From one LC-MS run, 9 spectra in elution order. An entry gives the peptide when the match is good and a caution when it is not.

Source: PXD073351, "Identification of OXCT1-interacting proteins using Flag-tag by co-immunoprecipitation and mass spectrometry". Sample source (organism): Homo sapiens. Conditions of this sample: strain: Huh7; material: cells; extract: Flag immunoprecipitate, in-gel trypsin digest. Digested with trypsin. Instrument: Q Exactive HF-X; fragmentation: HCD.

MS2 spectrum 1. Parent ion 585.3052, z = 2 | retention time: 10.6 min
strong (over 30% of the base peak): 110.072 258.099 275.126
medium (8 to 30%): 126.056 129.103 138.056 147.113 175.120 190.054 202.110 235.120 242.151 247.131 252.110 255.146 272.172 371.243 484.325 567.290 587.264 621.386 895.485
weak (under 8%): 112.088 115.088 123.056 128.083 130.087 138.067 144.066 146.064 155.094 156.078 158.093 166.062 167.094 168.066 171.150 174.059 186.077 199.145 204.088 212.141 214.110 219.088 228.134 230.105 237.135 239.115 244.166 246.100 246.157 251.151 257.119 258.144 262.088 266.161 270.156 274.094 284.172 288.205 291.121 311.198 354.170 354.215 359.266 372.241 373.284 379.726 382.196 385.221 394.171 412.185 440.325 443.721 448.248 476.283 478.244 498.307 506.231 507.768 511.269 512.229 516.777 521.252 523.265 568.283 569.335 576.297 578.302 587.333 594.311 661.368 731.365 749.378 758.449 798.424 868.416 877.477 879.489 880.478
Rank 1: HHPH[Oxidation]FLTHK, toss-up
Assigned peaks:
110.072,imm. H
129.103,y1-H2O
130.087,y1-NH3
147.113,y1
247.131,a2
257.119,b2-H2O
266.161,y2-H2O
275.126,b2
284.172,y2
354.170,b3-H2O
385.221,y3
443.721,b7^2
448.248,y7^2
498.307,y4
507.768,y8-H2O^2
511.269,PH[Oxidation]FL internal
516.777,y8^2
576.297,prec-H2O^2
749.378,PH[Oxidation]FLTH internal
798.424,y6
868.416,b7-H2O
877.477,y7-H2O
895.485,y7

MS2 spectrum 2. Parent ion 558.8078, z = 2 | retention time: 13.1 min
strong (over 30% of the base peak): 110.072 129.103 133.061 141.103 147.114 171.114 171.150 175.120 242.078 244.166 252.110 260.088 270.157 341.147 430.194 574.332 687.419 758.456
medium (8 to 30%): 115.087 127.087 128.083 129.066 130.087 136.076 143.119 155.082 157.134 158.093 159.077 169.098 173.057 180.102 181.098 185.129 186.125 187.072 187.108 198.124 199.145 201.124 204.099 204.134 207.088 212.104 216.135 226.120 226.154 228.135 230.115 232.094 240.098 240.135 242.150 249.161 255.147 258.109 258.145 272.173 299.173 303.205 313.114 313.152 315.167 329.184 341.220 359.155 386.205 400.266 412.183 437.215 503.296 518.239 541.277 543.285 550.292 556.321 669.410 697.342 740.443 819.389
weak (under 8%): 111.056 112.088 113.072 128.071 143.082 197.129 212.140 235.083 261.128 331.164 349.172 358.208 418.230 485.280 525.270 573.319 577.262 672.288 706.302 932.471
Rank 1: unidentified

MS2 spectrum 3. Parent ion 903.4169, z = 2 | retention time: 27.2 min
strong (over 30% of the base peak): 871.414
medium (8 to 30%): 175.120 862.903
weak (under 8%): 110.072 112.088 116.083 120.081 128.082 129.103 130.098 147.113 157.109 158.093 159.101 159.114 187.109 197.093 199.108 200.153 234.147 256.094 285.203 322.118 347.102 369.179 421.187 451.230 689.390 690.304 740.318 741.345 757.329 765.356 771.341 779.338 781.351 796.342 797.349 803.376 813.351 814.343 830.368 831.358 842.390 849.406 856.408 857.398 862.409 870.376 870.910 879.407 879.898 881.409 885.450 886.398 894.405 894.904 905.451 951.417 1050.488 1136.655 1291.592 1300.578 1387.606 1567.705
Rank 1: RM[Dioxidation]VSSYVGENAEFER, very likely
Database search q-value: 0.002
Assigned peaks:
112.088,imm. R-NH3
120.081,imm. F
157.109,y1-H2O
158.093,y1-NH3
175.120,y1
451.230,y3
765.356,y6
894.405,y7
894.904,prec-NH3^2
951.417,y8
1050.488,y9
1300.578,y11
1387.606,y12

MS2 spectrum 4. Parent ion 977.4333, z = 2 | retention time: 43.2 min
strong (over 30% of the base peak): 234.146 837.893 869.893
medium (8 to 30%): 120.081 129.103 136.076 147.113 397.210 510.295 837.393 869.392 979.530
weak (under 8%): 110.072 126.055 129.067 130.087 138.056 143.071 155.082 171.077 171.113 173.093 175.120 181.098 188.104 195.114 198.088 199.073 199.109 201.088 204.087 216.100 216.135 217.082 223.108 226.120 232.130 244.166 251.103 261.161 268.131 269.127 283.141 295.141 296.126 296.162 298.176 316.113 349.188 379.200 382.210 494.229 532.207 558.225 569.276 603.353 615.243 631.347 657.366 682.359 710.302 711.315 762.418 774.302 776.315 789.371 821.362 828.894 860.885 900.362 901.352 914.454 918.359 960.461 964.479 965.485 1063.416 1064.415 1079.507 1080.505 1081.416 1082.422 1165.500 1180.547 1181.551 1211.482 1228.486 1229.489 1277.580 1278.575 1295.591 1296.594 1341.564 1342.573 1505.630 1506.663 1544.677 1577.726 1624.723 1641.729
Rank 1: unknown

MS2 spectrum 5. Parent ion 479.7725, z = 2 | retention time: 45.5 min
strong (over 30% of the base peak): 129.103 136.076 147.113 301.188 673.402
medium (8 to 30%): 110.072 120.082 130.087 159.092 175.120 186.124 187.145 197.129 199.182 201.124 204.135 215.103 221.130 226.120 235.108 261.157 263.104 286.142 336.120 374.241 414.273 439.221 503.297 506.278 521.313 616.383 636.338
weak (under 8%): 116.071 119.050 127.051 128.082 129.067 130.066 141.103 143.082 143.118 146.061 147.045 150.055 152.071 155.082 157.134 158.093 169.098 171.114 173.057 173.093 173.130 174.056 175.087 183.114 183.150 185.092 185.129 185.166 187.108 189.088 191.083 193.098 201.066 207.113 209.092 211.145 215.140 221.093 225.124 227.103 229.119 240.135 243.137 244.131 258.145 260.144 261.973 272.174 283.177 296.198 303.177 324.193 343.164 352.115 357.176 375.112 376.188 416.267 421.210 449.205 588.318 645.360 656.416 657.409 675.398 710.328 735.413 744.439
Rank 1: GDIGLSLQR, very likely
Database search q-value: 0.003
Assigned peaks:
158.093,y1-NH3
173.057,b2
175.120,y1
258.145,a3
286.142,b3
303.177,y2
343.164,b4
416.267,y3
503.297,y4
616.383,y5
673.402,y6

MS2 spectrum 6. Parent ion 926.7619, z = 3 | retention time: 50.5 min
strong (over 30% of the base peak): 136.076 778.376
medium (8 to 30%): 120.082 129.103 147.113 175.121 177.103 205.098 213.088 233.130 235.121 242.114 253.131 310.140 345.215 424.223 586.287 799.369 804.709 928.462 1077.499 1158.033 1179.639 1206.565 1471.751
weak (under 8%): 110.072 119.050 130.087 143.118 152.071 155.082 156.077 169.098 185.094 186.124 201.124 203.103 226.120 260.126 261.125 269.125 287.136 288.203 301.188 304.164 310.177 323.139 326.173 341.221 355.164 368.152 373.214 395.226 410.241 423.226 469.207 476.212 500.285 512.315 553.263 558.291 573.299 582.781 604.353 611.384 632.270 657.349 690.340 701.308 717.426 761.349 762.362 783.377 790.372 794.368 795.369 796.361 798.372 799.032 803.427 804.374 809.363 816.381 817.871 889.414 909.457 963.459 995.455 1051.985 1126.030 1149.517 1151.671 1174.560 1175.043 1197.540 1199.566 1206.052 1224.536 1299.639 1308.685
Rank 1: GFYPPDIYTEWK[Carbamidomethyl]M[Oxidation]NGQPQENYK, likely
Assigned peaks:
120.082,imm. F
129.103,y1-H2O
130.087,y1-NH3
136.076,imm. Y
147.113,y1
177.103,a2
205.098,b2
310.140,PPD internal
310.177,y2
326.173,PDI internal
355.164,PQE internal
423.226,PPDI internal
424.223,y3
469.207,PQEN internal
553.263,y4
586.287,PPDIY internal
632.270,PQENY internal
761.349,y6-NH3
778.376,y6
790.372,b7
798.372,y12^2
804.374,y19^3
889.414,y7-NH3
963.459,y8
1077.499,y9
1197.540,y19-NH3^2
1206.052,y19^2
1224.536,y10

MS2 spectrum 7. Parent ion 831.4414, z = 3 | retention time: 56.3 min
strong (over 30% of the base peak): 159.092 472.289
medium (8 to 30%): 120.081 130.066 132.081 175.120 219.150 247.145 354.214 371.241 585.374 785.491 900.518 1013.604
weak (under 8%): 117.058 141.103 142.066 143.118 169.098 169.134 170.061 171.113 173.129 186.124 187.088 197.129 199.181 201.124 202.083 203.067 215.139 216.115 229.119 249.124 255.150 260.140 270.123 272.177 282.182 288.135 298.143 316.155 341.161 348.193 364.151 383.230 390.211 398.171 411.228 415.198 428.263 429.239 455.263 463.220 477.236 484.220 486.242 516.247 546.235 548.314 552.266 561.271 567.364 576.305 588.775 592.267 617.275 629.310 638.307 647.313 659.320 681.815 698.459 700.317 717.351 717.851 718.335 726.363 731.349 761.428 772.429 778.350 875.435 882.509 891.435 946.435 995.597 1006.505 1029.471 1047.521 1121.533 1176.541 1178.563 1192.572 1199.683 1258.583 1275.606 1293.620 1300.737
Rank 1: VFTDLK[Carbamidomethyl]NMDATWLDSLLTPVR, very likely; VFTDLKNM[Carbamidomethyl]DATWLDSLLTPVR, long shot
Same sequence; the site is what is uncertain.
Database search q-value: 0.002
Assigned peaks under the best match:
120.081,imm. F
159.092,imm. W
169.134,PV-CO internal
173.129,SL-CO internal
175.120,y1
186.124,y3^2
197.129,PV internal
201.124,SL internal
203.067,DS internal
215.139,LT internal
219.150,a2
229.119,DL internal
247.145,b2
249.124,FT internal
260.140,TW-CO internal
270.123,TW-H2O internal
288.135,TW internal
348.193,b3
354.214,y3-NH3
364.151,FTD internal
371.241,y3
415.198,WLD internal
429.239,LDSL internal
455.263,y4-NH3
463.220,b4
472.289,y4
477.236,FTDL internal
516.247,TWLD internal
546.235,K[Carbamidomethyl]NMD internal
548.314,a5
552.266,b9-H2O^2
561.271,b9^2
567.364,y5-H2O
576.305,b5
585.374,y5
638.307,b11-H2O^2
647.313,b11^2
698.459,y6
731.349,b12-H2O^2
761.428,b6
785.491,y7
882.509,y8-H2O
900.518,y8
995.597,y9-H2O
1006.505,b8
1013.604,y9
1121.533,b9
1192.572,b10
1199.683,y10
1275.606,b11-H2O
1293.620,b11
1300.737,y11

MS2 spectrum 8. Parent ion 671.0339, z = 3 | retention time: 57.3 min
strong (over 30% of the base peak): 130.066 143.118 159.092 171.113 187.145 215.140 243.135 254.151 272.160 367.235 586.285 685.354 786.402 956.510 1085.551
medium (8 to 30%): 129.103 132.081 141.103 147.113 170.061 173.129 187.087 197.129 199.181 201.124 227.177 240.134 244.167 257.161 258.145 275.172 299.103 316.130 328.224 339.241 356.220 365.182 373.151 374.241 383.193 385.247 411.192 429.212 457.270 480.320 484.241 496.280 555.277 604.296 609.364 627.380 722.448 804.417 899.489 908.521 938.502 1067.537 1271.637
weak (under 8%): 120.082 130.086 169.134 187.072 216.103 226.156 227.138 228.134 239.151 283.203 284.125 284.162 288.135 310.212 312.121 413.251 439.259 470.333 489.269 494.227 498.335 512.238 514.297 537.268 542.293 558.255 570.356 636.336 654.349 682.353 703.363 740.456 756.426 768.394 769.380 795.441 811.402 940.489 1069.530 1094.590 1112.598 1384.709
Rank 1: none found

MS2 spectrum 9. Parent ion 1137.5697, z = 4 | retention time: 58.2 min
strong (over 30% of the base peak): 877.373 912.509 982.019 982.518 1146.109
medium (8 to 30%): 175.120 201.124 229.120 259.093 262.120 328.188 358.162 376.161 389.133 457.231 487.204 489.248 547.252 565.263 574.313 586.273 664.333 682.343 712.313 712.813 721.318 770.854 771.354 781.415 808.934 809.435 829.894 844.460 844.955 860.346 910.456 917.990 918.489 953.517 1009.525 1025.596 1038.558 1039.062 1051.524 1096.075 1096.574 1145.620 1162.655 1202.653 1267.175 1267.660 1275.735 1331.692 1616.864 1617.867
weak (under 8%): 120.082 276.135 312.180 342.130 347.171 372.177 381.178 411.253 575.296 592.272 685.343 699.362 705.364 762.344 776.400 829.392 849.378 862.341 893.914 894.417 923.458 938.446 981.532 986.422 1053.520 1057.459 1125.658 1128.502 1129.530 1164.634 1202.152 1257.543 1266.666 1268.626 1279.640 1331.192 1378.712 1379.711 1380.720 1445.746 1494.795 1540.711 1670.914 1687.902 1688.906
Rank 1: no confident match